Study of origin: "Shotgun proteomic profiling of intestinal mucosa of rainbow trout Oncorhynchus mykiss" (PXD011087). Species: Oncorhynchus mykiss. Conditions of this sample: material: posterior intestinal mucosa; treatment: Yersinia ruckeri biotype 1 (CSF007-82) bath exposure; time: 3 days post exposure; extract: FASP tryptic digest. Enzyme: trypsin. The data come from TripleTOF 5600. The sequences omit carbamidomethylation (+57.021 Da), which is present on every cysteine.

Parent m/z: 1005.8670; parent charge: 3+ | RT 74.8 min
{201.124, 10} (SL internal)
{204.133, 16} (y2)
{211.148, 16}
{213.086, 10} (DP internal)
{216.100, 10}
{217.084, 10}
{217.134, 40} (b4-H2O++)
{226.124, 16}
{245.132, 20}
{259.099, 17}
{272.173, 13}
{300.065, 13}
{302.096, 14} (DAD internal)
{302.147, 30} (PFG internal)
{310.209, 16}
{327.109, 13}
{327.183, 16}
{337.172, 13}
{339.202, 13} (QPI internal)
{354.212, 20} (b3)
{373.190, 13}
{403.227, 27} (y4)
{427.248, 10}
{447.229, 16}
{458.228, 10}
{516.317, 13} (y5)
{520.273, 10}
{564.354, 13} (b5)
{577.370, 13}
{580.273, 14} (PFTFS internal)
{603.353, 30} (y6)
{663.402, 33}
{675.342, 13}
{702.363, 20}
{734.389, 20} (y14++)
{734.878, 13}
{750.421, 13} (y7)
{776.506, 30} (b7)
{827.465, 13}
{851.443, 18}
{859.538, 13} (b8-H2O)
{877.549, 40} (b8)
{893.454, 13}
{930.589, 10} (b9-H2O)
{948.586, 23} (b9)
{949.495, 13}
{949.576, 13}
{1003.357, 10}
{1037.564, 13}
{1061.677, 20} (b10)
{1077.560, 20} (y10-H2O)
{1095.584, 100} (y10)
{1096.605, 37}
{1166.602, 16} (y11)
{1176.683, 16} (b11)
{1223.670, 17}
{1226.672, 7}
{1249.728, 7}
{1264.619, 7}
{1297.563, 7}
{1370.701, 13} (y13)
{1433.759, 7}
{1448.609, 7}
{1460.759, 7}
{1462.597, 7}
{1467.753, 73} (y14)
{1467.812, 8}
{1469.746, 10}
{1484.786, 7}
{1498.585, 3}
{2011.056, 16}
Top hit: KPQPIVLTALDADADPFGAPFTFSLAQGK
Probability correct: 99%
Chemical formula: C140H215N33O41
Mass error: +1.3 ppm
Intensity explained: 54%
Backbone bonds with an ion: 16 of 28
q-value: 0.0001
Measured neutral mass: 3014.579 Da
Order taken from the database: K1-Q3, P4-I5, V6-L7, A12-D15, F17-G18, P20-T22, A26-Q27, G28-K29